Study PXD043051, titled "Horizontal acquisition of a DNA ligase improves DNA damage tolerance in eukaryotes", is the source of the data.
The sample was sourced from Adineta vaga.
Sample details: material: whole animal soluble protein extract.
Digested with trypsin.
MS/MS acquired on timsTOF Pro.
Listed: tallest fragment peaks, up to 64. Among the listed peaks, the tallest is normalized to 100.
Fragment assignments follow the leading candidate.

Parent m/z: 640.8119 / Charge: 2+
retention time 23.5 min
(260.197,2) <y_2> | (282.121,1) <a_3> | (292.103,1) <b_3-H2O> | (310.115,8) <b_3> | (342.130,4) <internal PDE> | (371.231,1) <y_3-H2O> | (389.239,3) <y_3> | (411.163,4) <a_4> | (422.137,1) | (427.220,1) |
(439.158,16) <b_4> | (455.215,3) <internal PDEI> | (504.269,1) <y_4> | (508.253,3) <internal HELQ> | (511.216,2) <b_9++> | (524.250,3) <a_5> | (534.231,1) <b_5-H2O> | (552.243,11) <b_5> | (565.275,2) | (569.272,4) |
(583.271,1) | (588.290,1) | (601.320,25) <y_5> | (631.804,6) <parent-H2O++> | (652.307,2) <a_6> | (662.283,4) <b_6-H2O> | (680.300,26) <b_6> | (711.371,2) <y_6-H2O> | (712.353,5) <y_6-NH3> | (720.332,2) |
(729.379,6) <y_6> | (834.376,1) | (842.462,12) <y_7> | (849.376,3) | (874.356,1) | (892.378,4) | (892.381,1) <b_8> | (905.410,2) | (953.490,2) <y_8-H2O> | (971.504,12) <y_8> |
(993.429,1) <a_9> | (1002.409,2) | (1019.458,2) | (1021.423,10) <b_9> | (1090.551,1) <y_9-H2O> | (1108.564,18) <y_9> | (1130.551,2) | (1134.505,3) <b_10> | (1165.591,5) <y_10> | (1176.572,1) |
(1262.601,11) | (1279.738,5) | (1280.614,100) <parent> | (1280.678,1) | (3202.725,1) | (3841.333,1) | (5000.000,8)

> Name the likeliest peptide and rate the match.
DGHELQPDEIK
Reliability: 0.99
Likely interfering peptide: FINANC[Carbamidomethyl]QEVGK (2+), giving y_6 = 720.33; y_7 = 834.38; y_8 = 905.41; y_9 = 1019.46